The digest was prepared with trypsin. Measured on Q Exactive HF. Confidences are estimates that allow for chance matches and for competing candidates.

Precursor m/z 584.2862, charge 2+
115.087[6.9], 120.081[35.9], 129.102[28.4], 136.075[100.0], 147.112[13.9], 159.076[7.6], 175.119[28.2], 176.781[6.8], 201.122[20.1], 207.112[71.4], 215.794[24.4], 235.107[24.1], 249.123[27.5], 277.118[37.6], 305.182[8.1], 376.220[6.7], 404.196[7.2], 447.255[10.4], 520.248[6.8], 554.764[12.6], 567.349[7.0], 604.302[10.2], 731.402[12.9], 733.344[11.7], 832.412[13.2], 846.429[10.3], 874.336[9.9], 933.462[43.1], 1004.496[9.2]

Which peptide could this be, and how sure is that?
YASDANVAASAK
Probability: 99%

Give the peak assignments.
- 136.08: immonium Y
- 207.11: a2+
- 933.46: y10+
- 129.10: y1-H2O+
- 235.11: b2+
- 201.12: y2-NH3+
- 147.11: y1+
- 731.40: y8+
- 447.26: y5+
- 846.43: y9+
- 1004.50: y11+
- 305.18: y3+
- 159.08: int(AS)
- 376.22: y4+

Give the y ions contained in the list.
y1, y3, y4, y5, y8, y9, y10 and y11.